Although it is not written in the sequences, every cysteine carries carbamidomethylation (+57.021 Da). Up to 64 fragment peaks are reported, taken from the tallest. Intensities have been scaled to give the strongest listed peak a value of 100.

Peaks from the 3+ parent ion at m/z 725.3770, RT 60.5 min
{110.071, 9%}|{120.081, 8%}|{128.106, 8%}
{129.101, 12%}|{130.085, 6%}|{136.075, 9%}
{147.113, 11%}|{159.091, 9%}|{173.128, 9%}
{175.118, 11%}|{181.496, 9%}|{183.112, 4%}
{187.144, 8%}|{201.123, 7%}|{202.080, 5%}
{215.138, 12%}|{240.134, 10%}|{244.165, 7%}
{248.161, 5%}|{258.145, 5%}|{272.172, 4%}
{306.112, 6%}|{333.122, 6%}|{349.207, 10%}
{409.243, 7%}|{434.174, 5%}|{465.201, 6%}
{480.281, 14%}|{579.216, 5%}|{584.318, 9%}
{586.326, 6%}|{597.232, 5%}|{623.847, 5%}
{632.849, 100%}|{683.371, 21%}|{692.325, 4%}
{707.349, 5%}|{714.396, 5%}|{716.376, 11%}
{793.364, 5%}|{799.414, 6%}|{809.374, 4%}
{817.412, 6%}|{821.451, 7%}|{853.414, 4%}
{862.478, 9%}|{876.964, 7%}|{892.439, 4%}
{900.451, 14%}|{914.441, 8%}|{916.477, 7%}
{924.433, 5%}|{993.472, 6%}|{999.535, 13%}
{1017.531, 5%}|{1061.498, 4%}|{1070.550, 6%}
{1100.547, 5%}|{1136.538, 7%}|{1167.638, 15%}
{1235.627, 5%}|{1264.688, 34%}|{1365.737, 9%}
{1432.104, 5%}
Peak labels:
mz,ion
147.113,y1+
248.161,y2+
349.207,y3+
862.478,y8+
999.535,y9+
1167.638,y11+
584.318,y11++
1264.688,y12+
632.849,y12++
1365.737,y13+
683.371,y13++
821.451,y15++
201.123,b2+
258.145,b3+
809.374,b7+
129.101,y1-H2O+
130.085,y1-NH3+
623.847,y12-H2O++
876.964,y16-NH3++
183.112,b2-H2O+
240.134,b3-H2O+
173.128,a2+
187.144,internal-LT-CO
215.138,internal-LT
306.112,internal-TGM[Oxidation]
333.122,internal-GM[Oxidation]Q
409.243,internal-LTPP
110.071,imm(H)
136.075,imm(Y)
Shortlist:
#1 VTGM[Oxidation]QYLTPPAHEALTVTTK (very high)
Modified residues: oxidation on M4; Precursor error: +0.1 ppm; Backbone bonds with an ion: 11 of 19; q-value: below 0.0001; Source protein: Transmembrane protein (TGME49_212300, S8G5E3); Residues: 391-410; Precursor neutral mass: 2173.109 Da; Order not shown by the fragments: V1-T2, M4-Q5, Y6-L7, P10-A11, E13-V17

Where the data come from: The analysed material came from Toxoplasma gondii ME49. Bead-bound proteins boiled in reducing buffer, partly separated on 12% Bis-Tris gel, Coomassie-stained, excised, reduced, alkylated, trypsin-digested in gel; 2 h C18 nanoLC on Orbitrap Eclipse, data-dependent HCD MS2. Experimental condition: strain: ME49; extract: in-gel tryptic digest. The peptides result from digestion with trypsin. Instrument of acquisition: Orbitrap Eclipse.